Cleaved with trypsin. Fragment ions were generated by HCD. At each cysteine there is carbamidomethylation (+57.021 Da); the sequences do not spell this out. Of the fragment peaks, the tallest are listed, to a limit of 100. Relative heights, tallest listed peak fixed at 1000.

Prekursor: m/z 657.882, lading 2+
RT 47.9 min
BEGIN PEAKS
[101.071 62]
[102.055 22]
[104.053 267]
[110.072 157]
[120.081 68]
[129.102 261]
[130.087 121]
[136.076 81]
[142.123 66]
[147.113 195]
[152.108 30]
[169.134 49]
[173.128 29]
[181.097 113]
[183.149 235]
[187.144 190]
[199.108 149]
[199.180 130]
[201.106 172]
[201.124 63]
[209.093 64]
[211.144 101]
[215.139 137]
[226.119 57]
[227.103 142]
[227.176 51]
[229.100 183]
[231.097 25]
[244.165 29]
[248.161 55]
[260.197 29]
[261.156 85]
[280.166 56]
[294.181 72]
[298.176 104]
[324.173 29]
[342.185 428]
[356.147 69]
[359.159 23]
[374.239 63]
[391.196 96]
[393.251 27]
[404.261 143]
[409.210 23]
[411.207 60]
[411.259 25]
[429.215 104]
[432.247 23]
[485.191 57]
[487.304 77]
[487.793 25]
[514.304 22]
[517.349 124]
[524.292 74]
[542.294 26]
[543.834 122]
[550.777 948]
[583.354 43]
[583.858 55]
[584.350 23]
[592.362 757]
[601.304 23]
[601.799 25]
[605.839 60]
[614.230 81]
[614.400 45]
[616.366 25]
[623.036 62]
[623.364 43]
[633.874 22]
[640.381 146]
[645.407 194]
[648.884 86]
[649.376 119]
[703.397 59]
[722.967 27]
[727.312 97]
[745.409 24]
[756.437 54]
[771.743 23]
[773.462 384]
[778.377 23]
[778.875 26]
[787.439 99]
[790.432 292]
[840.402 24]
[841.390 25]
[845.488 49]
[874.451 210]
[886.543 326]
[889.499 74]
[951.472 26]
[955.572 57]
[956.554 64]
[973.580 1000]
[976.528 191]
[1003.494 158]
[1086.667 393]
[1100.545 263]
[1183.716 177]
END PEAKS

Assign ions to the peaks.
y1 (147.113) | y2 (248.161) | y3 (404.261) | y4 (517.349) | y5 (645.407) | y6 (773.462) | y7 (886.543) | y8 (973.580) | y9 (1086.667) | y9^2 (543.834) | y10 (1183.716) | y10^2 (592.362) | b2 (229.100) | b3 (342.185) | b4 (429.215) | y1-H2O (129.102) | y1-NH3 (130.087) | y6-NH3 (756.437) | y8-H2O (955.572) | y8-NH3 (956.554) | y10-H2O^2 (583.354) | b3-H2O (324.173) | b4-H2O (411.207) | b5-H2O (524.292) | a2 (201.106) | precursor-H2O^2 (648.884) | precursor-NH3^2 (649.376) | internal IS-CO (173.128) | internal PI-CO (183.149) | internal IS (201.124) | internal PI (211.144) | internal PIS-H2O (280.166) | internal PIS (298.176) | internal PISL (411.259) | immonium Q (101.071) | immonium M (104.053) | y10-H2O^2+i (583.858)

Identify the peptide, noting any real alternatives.
1. MPISLQQIRTK (high, 99%)

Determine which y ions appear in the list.
y1, y2, y3, y4, y5, y6, y7, y8, y9 and y10.